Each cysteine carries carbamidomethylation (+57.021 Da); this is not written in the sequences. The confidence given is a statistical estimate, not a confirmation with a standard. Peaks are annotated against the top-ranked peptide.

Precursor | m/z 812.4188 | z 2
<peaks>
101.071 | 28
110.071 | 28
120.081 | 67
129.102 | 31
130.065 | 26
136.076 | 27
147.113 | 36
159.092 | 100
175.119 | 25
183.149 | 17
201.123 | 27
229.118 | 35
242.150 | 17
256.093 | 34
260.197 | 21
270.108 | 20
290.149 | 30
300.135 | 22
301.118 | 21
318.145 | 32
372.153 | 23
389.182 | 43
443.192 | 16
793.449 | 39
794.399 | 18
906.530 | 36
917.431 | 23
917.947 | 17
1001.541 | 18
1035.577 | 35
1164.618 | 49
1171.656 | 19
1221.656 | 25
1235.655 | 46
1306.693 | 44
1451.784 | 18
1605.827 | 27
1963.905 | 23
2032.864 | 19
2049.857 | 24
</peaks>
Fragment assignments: none
Peptide call: unassigned

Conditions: Taxonomy: Nicotiana benthamiana. Sample details: material: leaf nuclear fractions and isolated Cajal bodies; extract: fluorescence-activated sorted nuclei and particles, crosslink reversed; method: label-free, Orbitrap Exploris 480, top20 HCD; pooled peak list. enzyme=trypsin. These are deconvoluted peaks, so an ion of higher charge, the precursor included, can appear at its 1+ m/z.